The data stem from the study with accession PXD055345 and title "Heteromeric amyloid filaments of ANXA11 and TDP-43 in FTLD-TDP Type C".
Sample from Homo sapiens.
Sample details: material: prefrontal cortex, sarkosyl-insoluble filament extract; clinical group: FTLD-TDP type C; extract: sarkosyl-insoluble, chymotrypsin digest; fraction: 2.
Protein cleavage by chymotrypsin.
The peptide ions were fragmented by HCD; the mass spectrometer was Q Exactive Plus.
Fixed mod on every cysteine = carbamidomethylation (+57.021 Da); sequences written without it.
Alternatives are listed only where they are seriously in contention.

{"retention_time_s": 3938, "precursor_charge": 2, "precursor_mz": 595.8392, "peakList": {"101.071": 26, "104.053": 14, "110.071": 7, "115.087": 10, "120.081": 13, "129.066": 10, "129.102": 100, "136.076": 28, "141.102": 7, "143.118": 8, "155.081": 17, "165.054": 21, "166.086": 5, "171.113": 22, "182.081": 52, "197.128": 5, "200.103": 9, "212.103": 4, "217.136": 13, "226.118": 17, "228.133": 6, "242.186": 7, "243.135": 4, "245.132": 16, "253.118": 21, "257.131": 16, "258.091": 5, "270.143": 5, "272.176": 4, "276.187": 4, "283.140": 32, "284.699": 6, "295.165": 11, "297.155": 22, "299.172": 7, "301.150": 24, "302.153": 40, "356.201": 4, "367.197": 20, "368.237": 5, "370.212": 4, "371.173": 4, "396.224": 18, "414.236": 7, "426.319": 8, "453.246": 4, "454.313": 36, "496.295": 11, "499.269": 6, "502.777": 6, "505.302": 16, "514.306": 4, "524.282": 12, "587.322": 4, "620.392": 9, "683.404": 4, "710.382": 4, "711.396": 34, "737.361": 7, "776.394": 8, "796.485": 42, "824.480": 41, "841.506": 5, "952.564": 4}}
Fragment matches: 182.081 = y1, 796.485 = a7, 824.480 = b7, 454.313 = b4, 711.396 = b6, 136.076 = imm. Y, 367.197 = y3, 505.302 = b9²⁺, 496.295 = b9-H2O²⁺, 426.319 = a4, 737.361 = y6, 499.269 = internal PCIK, 371.173 = internal LPC, 683.404 = a6, 587.322 = prec-NH3²⁺, 276.187 = b5²⁺, 356.201 = b6²⁺
Hits:
1. RAILPCIKGY	0.50
2. RAIIPCIKGY	0.50